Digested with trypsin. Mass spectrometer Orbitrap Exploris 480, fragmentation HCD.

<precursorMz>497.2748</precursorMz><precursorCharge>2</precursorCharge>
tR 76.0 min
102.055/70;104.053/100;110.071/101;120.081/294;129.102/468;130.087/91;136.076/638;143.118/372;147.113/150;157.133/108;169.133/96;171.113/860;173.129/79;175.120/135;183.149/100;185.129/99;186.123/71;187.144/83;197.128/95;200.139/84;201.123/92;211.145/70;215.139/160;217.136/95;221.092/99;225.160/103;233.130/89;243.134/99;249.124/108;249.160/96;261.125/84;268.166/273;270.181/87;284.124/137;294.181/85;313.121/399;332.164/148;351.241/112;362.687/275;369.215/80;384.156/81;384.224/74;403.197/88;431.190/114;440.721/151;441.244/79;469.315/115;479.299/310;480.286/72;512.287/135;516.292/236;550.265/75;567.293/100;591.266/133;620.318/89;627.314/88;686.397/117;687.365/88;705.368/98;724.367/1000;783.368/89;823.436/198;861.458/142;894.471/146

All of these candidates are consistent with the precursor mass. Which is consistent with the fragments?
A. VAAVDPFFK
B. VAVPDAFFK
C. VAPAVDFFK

Answer: B
Matched b and y ions by option: 6 for A, 10 for B and 7 for C.

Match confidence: 99%
Annotation: y1 147.113; y2 294.181; y4 512.287; y5 627.314; y6 724.367; y6 2+ 362.687; y7 823.436; y8 894.471; b2 171.113; b3 270.181; y1-H2O 129.102; y1-NH3 130.087; a2 143.118; internal AVP 268.166; internal PDA 284.124; internal PDAF 431.190; Imm-F 120.081